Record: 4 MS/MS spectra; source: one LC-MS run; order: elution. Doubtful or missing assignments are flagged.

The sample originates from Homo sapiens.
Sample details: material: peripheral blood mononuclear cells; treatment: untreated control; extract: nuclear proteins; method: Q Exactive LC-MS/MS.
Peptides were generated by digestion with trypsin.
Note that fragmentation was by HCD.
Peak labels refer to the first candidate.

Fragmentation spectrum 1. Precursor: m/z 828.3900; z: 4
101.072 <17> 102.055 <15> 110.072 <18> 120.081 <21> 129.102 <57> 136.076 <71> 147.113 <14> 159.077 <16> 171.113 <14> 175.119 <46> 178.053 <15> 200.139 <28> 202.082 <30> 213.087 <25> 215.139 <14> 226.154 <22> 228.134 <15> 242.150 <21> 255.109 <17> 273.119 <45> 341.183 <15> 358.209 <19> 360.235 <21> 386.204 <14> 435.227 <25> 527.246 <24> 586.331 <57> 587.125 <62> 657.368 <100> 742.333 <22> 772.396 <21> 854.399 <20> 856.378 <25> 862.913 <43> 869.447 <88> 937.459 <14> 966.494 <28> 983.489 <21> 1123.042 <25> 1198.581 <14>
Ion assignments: Q immonium at 101.07, E immonium at 102.06, Y immonium at 136.08, b2 at 159.08, y1 at 175.12, int. NL-CO at 200.14, int. SN at 202.08, int. PD at 213.09, int. TI at 215.14, int. PK at 226.15, int. NL at 228.13, b3-H2O at 255.11, b3 at 273.12, int. PKD at 341.18, a4 at 358.21, y3 at 360.24, b4 at 386.20, y8++ at 435.23, int. PKDAD at 527.25, y5 at 586.33, y6 at 657.37, y7 at 772.40, y16-NH3++ at 854.40, y16++ at 862.91, y8 at 869.45, y9 at 983.49, y11 at 1198.58
Putative IDs:
1. ASNLEN(deam)STYDLYTIPKDADSQNPDAPEGKR [moderate]
2. ASNLENSTYDLYTIPKDADSQNPDAPEGKR as its M+1 isotope [very low]

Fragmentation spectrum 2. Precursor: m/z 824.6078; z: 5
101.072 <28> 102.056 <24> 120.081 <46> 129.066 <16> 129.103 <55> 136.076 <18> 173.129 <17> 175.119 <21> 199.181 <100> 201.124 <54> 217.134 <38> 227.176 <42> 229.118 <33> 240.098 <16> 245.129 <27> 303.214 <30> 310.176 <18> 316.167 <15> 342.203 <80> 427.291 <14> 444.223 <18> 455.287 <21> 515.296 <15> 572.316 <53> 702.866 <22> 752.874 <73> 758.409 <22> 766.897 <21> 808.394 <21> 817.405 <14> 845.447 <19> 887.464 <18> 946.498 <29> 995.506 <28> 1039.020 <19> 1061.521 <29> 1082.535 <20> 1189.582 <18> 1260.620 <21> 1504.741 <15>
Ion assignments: Q immonium at 101.07, E immonium at 102.06, F immonium at 120.08, y1-H2O at 129.10, a2 at 199.18, int. LD-CO at 201.12, int. PF-CO at 217.13, b2 at 227.18, int. LD at 229.12, int. PF at 245.13, y2 at 303.21, y9+++ at 316.17, b3 at 342.20, a4 at 427.29, int. QPFA at 444.22, b4 at 455.29, y4 at 515.30, y5 at 572.32, y14++ at 752.87, y7 at 758.41, y15-NH3++ at 808.39, y8 at 845.45, y9 at 946.50, y10 at 1061.52, y11 at 1189.58, y12 at 1260.62, y14 at 1504.74
Putative IDs:
1. ILDILGETC(cam)KSEPVKEESSELEQPFAQDTSSVGPDRK [high]
Calculated monoisotopic mass: 4118.0001 Da | Intensity explained: 79%

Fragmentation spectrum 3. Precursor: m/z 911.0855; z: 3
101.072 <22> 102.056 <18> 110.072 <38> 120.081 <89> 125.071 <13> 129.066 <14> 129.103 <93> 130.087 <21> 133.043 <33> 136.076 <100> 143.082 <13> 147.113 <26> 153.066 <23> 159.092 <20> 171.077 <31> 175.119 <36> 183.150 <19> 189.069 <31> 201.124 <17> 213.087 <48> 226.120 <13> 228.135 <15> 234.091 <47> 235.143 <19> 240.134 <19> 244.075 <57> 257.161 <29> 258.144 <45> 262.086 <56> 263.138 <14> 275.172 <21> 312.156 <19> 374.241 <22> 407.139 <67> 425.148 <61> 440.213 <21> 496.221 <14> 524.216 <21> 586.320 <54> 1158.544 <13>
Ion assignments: Q immonium at 101.07, E immonium at 102.06, F immonium at 120.08, y1-H2O at 129.10, y1-NH3 at 130.09, a1 at 133.04, Y immonium at 136.08, y1 at 147.11, int. MG at 189.07, int. PD at 213.09, int. VQ at 228.14, a2 at 234.09, int. YV-CO at 235.14, b2-H2O at 244.08, y2-H2O at 257.16, y2-NH3 at 258.14, b2 at 262.09, int. YV at 263.14, y2 at 275.17, int. PDV at 312.16, y3 at 374.24, b3-H2O at 407.14, b3 at 425.15, int. PDVQ at 440.21, a4 at 496.22, b4 at 524.22, y5 at 586.32
Putative IDs:
1. C(cam)TYVVLDEADRMIDMGFEPDVQK [high]
Calculated monoisotopic mass: 2730.2339 Da | Intensity explained: 80%

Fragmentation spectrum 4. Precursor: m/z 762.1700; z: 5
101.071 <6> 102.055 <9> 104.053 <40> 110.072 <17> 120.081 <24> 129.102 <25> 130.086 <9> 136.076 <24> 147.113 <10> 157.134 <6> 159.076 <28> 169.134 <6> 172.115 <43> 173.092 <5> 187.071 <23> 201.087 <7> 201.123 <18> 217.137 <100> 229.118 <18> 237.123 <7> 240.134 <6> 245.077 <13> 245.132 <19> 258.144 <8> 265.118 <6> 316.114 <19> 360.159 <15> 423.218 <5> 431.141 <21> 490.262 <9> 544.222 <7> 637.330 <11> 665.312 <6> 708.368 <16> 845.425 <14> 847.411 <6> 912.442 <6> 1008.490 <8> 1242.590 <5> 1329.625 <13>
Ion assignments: Q immonium at 101.07, E immonium at 102.06, M immonium at 104.05, H immonium at 110.07, F immonium at 120.08, y1-H2O at 129.10, y1-NH3 at 130.09, Y immonium at 136.08, y1 at 147.11, int. DA-CO at 159.08, int. TA at 173.09, int. DA at 187.07, int. AE at 201.09, int. LD-CO at 201.12, a2 at 217.14, int. LD at 229.12, y5-NH3++ at 237.12, int. ED at 245.08, b2 at 245.13, y2-NH3 at 258.14, int. TY at 265.12, int. DAE at 316.11, b3 at 360.16, y8++ at 423.22, int. DAED at 431.14, y5 at 490.26, y6 at 637.33, y12++ at 665.31, y7 at 708.37, y8 at 845.43, y9 at 1008.49, y11 at 1242.59
Putative IDs:
1. MLDAEDIVNTARPDEKAIMTYVSSFYHAFSGAQK as its M+1 isotope [high]
Calculated monoisotopic mass: 3804.8127 Da | Intensity explained: 85%